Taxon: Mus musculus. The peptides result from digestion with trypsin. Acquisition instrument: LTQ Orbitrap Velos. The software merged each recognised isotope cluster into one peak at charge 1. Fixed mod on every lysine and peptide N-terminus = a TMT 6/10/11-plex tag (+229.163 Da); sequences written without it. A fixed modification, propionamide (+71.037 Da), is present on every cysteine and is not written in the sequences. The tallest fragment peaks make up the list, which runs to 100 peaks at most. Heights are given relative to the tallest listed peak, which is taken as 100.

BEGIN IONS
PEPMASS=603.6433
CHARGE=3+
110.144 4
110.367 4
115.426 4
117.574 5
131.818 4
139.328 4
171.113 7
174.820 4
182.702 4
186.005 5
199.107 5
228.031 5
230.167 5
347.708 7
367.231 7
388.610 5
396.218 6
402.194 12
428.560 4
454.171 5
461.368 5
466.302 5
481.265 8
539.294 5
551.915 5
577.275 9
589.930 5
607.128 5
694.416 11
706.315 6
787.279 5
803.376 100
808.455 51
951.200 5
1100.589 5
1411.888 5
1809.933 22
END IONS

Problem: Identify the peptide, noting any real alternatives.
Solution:
  HVLDNPTPEMEAAR (0.99)

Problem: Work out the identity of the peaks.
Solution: y5 (577.275) | y6 (706.315) | y7 (803.376) | y7 2+ (402.194) | b1 (367.231) | b2 (466.302) | b4 (694.416) | b4 2+ (347.708) | b5 (808.455) | b5-NH3 2+ (396.218) | internal PT-CO (171.113) | internal PT (199.107)

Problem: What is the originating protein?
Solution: SLAIN motif-containing protein 1 (Slain1, Q68FF7), residues 209 to 222.